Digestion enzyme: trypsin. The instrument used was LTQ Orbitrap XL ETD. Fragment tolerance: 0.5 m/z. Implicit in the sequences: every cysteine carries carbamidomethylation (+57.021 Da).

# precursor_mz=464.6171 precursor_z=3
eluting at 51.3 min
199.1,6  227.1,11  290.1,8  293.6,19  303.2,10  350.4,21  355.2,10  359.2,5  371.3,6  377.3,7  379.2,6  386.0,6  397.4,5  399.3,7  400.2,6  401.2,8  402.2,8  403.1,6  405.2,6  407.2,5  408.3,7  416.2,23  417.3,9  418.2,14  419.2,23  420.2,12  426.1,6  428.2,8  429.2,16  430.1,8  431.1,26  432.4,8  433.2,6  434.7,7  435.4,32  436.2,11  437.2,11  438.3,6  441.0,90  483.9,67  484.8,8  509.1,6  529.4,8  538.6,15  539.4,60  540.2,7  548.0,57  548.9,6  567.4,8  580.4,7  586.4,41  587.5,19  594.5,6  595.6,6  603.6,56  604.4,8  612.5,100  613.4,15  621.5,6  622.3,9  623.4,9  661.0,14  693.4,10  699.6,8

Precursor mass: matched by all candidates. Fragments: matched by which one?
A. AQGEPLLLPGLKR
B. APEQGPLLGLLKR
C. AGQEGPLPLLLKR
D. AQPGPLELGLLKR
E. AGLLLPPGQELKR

It is B, APEQGPLLGLLKR.

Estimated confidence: very strong, 99%
Identified fragments:
303.2  y_2+ +KR
416.2  y_3+ +L
529.4  y_4+ +L
586.4  y_5+ +G
293.6  y_5++
699.6  y_6+ +L
350.4  y_6++
483.9  y_9++ +GPL
548.0  y_10++ +Q
612.5  y_11++ +E
661.0  y_12++ +P
441.0  y_12+++
426.1  b_4+
693.4  b_7+ +GPL
587.5  y_5+ M+1